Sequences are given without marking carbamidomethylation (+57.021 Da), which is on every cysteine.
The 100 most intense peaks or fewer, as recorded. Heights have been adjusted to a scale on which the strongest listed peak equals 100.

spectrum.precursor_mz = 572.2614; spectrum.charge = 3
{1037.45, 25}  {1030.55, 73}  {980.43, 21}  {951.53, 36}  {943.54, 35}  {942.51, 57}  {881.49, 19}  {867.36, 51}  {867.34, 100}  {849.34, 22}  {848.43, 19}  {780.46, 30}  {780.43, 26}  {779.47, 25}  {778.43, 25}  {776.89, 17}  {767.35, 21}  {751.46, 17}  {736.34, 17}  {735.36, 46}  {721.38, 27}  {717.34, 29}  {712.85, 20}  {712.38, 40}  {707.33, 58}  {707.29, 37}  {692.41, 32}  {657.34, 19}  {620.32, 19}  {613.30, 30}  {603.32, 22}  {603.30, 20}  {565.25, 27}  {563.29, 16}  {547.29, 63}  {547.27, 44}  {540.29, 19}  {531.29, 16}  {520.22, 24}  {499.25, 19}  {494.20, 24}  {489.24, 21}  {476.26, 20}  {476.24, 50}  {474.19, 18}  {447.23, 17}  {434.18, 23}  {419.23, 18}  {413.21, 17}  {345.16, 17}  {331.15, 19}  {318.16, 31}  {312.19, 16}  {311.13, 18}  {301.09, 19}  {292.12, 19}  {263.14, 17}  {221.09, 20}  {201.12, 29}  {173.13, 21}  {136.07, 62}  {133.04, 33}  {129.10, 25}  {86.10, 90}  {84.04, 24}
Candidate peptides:
* YGAAMALGICCAGTGNK, 99%
PTMs: only the fixed ones | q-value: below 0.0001 | Protein: 26S proteasome non-ATPase regulatory subunit 1 (PSMD1, Q99460) | Species: Homo sapiens | Neutral mass: 1713.762 Da
Ions assigned:
mz,ion
86.10,imm L/I
133.04,imm C(cam)
136.07,imm Y
221.09,b2
292.12,b3
331.15,internal-GIC
345.16,b4-18
434.18,y8^2
476.24,y5
494.20,b5
547.29,y6
565.25,b6
707.33,y7
717.34,b8-18
735.36,b8
767.35,y16-18^2
848.43,b9
849.34,y8-18
867.34,y8
980.43,y9
1037.45,y10

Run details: Origin (species): Homo sapiens. Recorded for this sample: material: induced pluripotent stem cells; strain: 32R1-P32. Protease used: trypsin. Acquired on TripleTOF 5600.